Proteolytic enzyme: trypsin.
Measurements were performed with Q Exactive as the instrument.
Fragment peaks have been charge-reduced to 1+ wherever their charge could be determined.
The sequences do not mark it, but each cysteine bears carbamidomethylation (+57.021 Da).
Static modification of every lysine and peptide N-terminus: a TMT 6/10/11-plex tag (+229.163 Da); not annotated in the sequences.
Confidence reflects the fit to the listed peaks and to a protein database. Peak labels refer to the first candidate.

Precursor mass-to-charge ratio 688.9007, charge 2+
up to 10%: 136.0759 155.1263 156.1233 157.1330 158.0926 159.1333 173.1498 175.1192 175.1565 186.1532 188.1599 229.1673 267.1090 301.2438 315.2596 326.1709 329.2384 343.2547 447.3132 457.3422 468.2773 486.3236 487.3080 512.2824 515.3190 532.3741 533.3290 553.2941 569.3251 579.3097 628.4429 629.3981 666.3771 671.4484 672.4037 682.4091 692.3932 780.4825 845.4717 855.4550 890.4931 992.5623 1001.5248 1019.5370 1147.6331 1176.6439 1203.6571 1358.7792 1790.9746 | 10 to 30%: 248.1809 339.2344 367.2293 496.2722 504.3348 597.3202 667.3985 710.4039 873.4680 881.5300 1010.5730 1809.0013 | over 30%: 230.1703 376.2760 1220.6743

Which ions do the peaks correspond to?
y1 +K at 376.28, y2 +Q at 504.33, y3 +Y at 667.40, y4 +L at 780.48, y5 +T at 881.53, y6 +E at 1010.57, b1 +H at 367.23, b2 +E at 496.27, b3 +T at 597.32, b4 +L at 710.40, b5 +Y at 873.47, b6 +Q at 1001.52, y2-H2O at 486.32, y2-NH3 at 487.31, y6-H2O at 992.56, b3-H2O at 579.31, b4-H2O at 692.39, b5-H2O at 855.46, a1 at 339.23, a2 at 468.28, a3 at 569.33, a4 at 682.41, a5 at 845.47, Y immonium at 136.08, whole tag at 230.17

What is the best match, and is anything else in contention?
HETLYQK
ID confidence: confident, 99%
Next best: none close